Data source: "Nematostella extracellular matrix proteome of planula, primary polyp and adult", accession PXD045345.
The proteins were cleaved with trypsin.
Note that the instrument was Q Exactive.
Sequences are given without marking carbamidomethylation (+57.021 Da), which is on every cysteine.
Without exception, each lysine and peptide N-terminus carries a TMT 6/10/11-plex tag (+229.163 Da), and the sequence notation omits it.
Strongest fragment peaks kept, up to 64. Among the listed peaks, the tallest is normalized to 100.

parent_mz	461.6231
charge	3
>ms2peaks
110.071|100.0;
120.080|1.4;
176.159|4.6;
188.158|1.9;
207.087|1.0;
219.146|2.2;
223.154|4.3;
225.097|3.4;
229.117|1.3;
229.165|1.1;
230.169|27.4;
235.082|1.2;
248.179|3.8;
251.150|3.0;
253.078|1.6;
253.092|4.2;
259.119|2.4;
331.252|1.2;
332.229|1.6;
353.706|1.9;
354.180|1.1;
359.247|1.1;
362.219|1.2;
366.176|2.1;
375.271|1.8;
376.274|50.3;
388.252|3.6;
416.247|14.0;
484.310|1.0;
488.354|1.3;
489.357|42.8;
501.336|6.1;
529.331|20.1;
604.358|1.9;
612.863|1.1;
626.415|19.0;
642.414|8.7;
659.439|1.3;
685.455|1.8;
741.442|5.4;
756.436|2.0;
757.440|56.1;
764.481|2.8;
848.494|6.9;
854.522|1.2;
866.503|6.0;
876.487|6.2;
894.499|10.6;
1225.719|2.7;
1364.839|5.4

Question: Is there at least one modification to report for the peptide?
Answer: Negative.

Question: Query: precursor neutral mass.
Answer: The neutral mass is 1381.847 Da, from (m/z − 1.00728) × 3.

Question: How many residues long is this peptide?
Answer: Residue count: 7.

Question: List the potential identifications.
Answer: WLLDHLK
Assignment confidence: 99%
Other possibilities: none found

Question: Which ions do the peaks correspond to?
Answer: 110.071 -> imm H; 223.154 -> internal-HL-CO; 225.097 -> internal-DH-CO; 229.117 -> internal-LD; 230.169 -> cleaved tag; 251.150 -> internal-HL; 253.092 -> internal-DH; 359.247 -> y1-NH3; 362.219 -> y4-H2O^2; 366.176 -> internal-LDH; 376.274 -> y1; 388.252 -> a1; 416.247 -> b1; 484.310 -> y6^2; 489.357 -> y2; 501.336 -> a2; 529.331 -> b2; 626.415 -> y3; 642.414 -> b3; 741.442 -> y4; 757.440 -> b4; 854.522 -> y5; 866.503 -> a5; 876.487 -> b5-H2O; 894.499 -> b5

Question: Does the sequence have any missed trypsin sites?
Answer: None.

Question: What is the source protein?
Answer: Glucose-6-phosphate isomerase (NEMVEDRAFT_v1g189712, A7SGU1), residues 228 to 234.